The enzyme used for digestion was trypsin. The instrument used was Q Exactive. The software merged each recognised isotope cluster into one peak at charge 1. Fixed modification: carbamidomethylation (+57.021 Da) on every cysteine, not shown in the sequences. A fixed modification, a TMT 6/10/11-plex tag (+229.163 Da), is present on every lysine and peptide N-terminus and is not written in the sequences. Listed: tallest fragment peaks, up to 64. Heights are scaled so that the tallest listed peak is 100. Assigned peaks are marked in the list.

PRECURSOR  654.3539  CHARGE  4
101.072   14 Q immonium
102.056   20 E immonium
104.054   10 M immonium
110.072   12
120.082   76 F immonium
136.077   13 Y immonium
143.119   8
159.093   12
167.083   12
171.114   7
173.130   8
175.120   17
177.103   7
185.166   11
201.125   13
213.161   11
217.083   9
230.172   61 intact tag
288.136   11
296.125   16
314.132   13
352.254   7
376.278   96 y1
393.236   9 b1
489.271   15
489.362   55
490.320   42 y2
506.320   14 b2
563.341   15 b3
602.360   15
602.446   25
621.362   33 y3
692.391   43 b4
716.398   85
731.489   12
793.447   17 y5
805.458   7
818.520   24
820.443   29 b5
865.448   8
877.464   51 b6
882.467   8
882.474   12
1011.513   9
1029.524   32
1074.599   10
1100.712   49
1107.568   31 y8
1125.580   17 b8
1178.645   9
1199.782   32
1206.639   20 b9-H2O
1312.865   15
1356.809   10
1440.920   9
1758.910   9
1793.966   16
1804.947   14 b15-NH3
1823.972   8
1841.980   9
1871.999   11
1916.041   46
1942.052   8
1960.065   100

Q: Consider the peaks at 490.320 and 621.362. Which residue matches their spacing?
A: Peak-to-peak difference 131.042; matches methionine (M), residue mass 131.040.

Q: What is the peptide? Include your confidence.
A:
* YLGEQGFTVLVAENATAMNK (almost certain)

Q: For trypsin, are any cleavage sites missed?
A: There are none.